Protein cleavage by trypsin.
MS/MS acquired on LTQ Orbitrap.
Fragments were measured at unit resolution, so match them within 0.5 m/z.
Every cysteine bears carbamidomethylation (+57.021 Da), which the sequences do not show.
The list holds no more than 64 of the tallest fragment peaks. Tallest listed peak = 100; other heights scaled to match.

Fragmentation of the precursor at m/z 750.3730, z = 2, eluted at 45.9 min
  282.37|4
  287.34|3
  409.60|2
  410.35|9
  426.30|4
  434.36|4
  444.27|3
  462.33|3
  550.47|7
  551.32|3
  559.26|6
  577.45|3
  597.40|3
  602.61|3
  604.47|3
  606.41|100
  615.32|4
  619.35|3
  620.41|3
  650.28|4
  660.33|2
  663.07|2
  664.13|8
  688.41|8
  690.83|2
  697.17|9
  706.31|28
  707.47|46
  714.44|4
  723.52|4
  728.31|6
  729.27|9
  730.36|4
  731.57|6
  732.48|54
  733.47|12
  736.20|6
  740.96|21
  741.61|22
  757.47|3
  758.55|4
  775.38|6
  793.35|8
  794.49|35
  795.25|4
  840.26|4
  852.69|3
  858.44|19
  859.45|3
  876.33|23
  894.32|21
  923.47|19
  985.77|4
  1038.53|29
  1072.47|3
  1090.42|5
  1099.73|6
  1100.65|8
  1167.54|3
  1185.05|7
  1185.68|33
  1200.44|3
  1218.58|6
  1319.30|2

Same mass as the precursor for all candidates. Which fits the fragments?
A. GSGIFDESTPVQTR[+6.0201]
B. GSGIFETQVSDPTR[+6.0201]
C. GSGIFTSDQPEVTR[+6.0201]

Candidate A. Matched b and y ions: 17 for A, 7 for B and 7 for C.

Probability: 99%
Peak identities: 606.41 -> y5 | 707.47 -> y6 | 794.49 -> y7 | 1185.68 -> y10 | 1038.53 -> y9 | 706.31 -> b7 | 876.33 -> b9-H2O | 741.61 -> precursor-H2O(2+) | 894.32 -> b9 | 923.47 -> y8 | 410.35 -> y3 | 688.41 -> b7-H2O | 793.35 -> b8 | 1218.58 -> b12 | 775.38 -> b8-H2O | 559.26 -> b6-H2O | 1090.42 -> b11 | 1167.54 -> y10-H2O | 444.27 -> b5-H2O | 1072.47 -> b11-H2O